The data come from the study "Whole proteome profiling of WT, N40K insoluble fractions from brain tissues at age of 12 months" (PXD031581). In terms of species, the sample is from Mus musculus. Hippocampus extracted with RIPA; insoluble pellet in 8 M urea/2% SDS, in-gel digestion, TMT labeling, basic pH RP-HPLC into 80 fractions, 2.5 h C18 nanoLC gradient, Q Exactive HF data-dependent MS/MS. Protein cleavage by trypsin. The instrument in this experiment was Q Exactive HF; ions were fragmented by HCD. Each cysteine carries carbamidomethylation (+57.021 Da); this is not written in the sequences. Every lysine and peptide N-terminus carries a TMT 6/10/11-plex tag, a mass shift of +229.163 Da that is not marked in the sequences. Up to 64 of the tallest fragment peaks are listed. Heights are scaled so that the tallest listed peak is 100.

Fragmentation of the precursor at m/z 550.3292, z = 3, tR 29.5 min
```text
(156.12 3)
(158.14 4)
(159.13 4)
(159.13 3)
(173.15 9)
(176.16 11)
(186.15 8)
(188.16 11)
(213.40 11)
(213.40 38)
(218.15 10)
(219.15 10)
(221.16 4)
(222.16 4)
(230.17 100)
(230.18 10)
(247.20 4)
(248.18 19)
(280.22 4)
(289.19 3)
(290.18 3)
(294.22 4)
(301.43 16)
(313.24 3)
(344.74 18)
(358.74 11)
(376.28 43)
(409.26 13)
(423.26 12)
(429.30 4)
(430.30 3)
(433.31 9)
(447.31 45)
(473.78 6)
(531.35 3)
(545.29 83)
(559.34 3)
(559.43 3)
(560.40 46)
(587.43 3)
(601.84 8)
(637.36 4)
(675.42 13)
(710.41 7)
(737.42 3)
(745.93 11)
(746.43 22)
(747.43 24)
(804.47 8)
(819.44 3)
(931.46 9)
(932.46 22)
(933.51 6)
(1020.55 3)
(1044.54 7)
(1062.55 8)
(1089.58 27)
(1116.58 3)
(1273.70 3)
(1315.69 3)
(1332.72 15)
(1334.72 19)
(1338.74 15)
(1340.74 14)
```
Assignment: KEEEDLAK [near certain]
Precursor error: +0.4 ppm
Cleavages seen: 7 of 7
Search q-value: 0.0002
From protein: Signal transducing adapter molecule 1 (Stam, P70297)
Residues: 171-178
Measured neutral mass: 1647.966 Da
Order taken from the database: none
Peak assignments:
- whole tag, 230.17
- b1^2+, 294.22
- b2^2+, 358.74
- y1, 376.28
- b3^2+, 423.26
- y2-H2O, 429.30
- y2, 447.31
- b5^2+, 545.29
- a1, 559.43
- y3, 560.40
- b1, 587.43
- b6^2+, 601.84
- b7^2+, 637.36
- y4, 675.42
- y5, 804.47
- y6, 933.51
- y7-H2O, 1044.54
- y7, 1062.55
- b5, 1089.58
- b7, 1273.70